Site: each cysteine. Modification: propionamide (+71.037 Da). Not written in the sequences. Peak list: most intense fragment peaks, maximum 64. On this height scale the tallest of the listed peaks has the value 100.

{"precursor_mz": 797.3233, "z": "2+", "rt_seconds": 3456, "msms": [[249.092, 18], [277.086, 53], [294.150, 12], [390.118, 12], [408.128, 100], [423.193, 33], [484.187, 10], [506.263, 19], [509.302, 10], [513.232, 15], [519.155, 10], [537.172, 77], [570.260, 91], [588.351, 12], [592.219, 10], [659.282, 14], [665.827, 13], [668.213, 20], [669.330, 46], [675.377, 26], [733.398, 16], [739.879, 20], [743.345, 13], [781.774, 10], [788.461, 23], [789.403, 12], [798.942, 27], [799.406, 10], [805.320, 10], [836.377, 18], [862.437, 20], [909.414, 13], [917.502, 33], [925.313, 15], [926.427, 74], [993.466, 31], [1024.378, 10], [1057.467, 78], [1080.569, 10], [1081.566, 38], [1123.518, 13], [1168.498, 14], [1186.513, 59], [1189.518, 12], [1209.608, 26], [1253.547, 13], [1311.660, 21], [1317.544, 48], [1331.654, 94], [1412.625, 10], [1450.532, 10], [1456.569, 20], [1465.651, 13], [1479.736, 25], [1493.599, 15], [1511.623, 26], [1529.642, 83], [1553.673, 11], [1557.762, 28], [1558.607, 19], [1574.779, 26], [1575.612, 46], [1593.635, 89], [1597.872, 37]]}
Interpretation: M[Oxidation]EMEMEQVFEM[Oxidation]K, high
Error: +5.6 ppm
Matched intensity: 50%
Bond coverage: 8 of 11
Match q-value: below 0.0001
Source protein: Septin-7 (SEPTIN7, Q16181)
Organism: Homo sapiens
Residues the ladder does not order: M1-E2, E6-Q7, M11-K12
Interpreted peaks: b3 at 408.128; y4 at 570.260; p at 1593.635; y8 at 1057.467; b4 at 537.172; y7 at 926.427; y9 at 1186.513; b2 at 277.086; y10 at 1317.544; y5 at 669.330; y3 at 423.193; b5 at 668.213; y7-CH4SO at 862.437; y4-CH4SO at 506.263; a2 at 249.092; b7 at 925.313; y10 2+ at 659.282; y9-H2O at 1168.498; y7-NH3 at 909.414; y2 at 294.150; b3-H2O at 390.118; b4-H2O at 519.155; b8 at 1024.378

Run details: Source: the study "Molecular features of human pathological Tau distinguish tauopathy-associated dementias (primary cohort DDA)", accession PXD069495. Taxonomy: Homo sapiens. Experimental condition: material: cerebral cortex; clinical group: chronic traumatic encephalopathy; extract: sarkosyl-insoluble fraction. Enzyme: trypsin. The mass spectrometer was timsTOF Pro.